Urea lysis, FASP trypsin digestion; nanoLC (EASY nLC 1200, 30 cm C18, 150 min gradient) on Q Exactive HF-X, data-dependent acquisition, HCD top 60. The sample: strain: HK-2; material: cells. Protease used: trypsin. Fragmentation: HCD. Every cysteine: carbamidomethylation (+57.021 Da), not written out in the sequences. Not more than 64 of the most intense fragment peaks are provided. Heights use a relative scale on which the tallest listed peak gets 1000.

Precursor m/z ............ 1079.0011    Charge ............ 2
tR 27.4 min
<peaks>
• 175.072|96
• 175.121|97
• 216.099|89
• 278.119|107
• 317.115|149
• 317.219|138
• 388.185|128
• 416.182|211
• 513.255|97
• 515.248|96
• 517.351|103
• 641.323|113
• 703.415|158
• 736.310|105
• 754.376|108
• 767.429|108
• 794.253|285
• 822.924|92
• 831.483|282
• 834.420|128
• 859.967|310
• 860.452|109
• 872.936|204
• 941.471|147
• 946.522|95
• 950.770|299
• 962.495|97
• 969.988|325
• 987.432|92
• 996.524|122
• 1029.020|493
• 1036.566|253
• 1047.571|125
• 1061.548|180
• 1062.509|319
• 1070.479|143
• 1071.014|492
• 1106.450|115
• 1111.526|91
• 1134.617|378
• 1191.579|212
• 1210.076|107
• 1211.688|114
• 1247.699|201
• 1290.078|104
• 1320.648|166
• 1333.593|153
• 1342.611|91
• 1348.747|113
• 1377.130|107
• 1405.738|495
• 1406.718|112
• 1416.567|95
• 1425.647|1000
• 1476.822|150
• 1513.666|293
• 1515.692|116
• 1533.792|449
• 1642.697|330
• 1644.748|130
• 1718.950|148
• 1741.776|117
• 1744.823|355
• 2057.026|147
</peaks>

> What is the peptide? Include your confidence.
SDNVVEGNCADELLQNSHR, probability 99%

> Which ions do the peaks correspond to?
175.121 → y1
513.255 → y4
641.323 → y5
996.524 → y8
1342.611 → y11
1513.666 → y13
1642.697 → y14
1741.776 → y15
317.115 → b3
416.182 → b4
515.248 → b5
1644.748 → b15
175.072 → a2
388.185 → a4
1070.479 → parent-NH3(2+)

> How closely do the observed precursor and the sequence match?
Calc. m/z 1078.9849, error +15.0 ppm.

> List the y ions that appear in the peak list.
y1, y4, y5, y8, y11, y13, y14 and y15.

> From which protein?
Glutamyl-tRNA(Gln) amidotransferase subunit C, mitochondrial (GATC, O43716), residues 91 to 109.

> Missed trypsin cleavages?
No missed sites.